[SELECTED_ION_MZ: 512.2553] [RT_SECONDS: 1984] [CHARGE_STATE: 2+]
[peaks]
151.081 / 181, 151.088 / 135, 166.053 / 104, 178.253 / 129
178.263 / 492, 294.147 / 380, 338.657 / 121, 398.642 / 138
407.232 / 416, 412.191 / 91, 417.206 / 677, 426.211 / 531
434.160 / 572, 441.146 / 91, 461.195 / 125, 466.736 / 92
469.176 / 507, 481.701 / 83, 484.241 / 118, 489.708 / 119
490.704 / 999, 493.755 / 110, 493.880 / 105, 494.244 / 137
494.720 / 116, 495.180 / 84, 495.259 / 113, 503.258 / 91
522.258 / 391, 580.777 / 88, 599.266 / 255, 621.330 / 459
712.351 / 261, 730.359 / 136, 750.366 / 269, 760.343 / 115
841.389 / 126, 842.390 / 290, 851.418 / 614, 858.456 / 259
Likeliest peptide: TATEVDIKM(+15.99)
Estimated probability: 99%
Also possible: n/a
Formula: C42H74N10O17S | Calculated mass: 1022.4954 Da | Precursor mass error: +0.6 ppm | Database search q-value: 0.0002 | Order not fixed by the main ion series: T1-A2
Peak identities:
y1 166.053
y2 294.147
y3 407.232
y7-H2O(2+) 417.206
y7(2+) 426.211
b5-H2O 484.241
y4 522.258
b6-H2O 599.266
y5 621.330
b7-H2O 712.351
b7 730.359
y6 750.366
y7 851.418
b8 858.456

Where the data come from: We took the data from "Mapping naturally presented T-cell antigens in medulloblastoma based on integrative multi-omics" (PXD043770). Sample origin: Homo sapiens. Digestion enzyme: none used. Fragmentation: CID; instrument: Orbitrap Fusion Lumos.